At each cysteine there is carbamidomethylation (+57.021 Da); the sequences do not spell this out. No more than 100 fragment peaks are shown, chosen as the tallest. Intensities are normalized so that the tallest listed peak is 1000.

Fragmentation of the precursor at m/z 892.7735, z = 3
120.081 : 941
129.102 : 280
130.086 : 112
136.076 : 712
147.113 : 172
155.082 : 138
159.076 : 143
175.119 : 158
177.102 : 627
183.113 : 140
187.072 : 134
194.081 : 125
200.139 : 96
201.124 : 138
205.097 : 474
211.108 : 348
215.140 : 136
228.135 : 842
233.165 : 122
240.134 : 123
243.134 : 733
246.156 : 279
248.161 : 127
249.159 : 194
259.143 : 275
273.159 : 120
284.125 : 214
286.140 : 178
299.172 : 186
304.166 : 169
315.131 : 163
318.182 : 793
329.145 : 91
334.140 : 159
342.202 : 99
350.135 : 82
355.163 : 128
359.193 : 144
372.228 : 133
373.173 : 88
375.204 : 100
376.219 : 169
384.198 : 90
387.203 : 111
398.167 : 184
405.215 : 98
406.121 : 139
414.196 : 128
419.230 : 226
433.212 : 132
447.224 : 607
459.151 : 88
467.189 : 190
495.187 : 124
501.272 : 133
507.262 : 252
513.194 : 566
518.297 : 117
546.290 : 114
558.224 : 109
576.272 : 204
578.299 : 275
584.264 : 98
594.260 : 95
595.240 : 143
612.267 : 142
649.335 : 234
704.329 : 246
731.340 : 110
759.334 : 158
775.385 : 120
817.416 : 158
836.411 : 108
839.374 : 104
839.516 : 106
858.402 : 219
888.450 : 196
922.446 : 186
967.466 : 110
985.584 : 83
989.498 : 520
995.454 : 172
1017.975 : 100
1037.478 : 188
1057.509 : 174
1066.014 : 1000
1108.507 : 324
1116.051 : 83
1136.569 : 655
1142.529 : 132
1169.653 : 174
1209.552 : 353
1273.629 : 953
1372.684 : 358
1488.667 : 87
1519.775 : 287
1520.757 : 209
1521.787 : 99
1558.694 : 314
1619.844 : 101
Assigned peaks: y19++ (1066.01), y11+ (1273.63), immonium F (120.08), b3+ (318.18), y10+ (1136.57), a2+ (177.10), b4+ (447.22), internal PGEND (513.19), y9+ (989.50), b2+ (205.10), y13+ (1519.78), y2+ (246.16), y6+ (704.33), a4+ (419.23), internal PGE (284.13), y5+ (576.27), y8+ (888.45), internal PGEN (398.17), y19-NH3++ (1057.51), internal NEA (315.13), y1+ (175.12), y7+ (817.42), internal PGENDV (612.27), a5+ (518.30), b5+ (546.29), internal IEV (342.20), internal NDV (329.15)
Putative peptide: GFIEVPGENDVFVHFTAIQSNEAR
Conf.: 0.99
Next best: none found
PTMs: none; Formula: C120H178N32O38; Error: +0.3 ppm; Observed mass: 2675.299 Da; Residues whose order the peaks leave open: G1-F2, P6-V11, F12-V13, S20-E22

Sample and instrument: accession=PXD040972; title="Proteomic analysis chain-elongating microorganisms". Conditions of this sample: organism: Clostridium kluyveri-dominated enrichment culture; material: cell pellet; medium: mineral medium. Enzyme used for proteolysis: trypsin. Instrument: Q Exactive (fragmentation by HCD).